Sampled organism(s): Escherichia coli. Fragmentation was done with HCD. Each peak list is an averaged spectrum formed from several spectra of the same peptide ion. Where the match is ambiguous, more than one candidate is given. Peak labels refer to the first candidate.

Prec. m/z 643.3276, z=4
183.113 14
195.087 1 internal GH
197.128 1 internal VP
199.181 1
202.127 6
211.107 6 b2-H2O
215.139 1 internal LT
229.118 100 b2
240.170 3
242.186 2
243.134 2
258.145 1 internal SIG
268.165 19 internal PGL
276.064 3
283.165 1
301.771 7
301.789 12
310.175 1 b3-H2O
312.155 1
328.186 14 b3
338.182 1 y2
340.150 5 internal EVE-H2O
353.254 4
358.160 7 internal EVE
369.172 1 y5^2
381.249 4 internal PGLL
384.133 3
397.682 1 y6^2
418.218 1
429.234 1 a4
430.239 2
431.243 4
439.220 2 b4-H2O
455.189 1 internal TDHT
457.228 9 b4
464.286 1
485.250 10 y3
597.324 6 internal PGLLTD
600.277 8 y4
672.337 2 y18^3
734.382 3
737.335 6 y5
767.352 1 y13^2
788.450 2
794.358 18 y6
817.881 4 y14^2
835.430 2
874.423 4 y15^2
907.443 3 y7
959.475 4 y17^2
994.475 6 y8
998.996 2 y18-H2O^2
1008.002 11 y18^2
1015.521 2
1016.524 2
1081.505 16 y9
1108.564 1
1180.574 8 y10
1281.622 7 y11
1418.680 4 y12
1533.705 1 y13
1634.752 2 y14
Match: VEVEVPGLLTDHTVSSIGHDFYR
Reliability: 99%
PTMs: none
Theoretical neutral mass: 2569.2813 Da
Share of listed intensity explained: 79%
Cleavages seen: 19 of 22
From protein: Curli production assembly/transport component CsgE (csgE, P0AE95)
Location: 23-45
Protein's organism: Escherichia coli
Residues the ladder does not order: V1-E2, G7-L8, Y22-R23